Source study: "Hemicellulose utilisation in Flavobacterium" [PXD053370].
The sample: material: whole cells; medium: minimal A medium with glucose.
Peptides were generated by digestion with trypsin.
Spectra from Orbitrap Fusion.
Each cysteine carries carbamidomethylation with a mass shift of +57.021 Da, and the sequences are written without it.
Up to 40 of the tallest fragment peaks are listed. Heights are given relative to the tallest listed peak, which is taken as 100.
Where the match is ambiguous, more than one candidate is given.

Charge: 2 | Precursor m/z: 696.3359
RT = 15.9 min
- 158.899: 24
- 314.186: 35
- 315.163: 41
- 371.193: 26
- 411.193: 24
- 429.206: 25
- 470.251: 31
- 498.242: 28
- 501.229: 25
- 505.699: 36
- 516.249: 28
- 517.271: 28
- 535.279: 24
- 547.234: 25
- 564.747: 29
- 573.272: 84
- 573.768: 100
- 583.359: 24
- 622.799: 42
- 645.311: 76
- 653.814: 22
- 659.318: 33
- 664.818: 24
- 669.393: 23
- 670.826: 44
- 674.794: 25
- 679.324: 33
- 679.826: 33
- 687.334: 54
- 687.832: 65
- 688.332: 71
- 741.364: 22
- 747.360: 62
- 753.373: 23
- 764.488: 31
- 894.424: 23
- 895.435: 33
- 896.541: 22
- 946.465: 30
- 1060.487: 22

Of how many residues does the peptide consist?
Peptide length = 12 residues.

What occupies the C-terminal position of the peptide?
Lysine, K.

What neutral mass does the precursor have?
A neutral mass of 1390.657 Da follows from (m/z − 1.00728) × 2.

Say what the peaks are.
[(517.271, "y_5"), (747.360, "y_7 +TE"), (894.424, "y_8 +F"), (516.249, "y_9 2+ +H"), (573.272, "y_10 2+ +N"), (622.799, "y_11 2+ +V"), (498.242, "b_4"), (645.311, "b_5 +F"), (1060.487, "b_9"), (315.163, "y_3-NH3"), (429.206, "y_4-NH3"), (564.747, "y_10-NH3 2+"), (470.251, "a_4"), (687.334, "parent-H2O 2+"), (687.832, "parent-NH3 2+"), (688.332, "parent-NH3 2+ 13C")]

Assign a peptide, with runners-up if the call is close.
1. FVNHFTEANQGK | 99%

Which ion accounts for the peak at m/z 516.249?
Ion y_9 2+ is the peak at m/z 516.249: the last 9 residues (HFTEANQGK), charge 2+.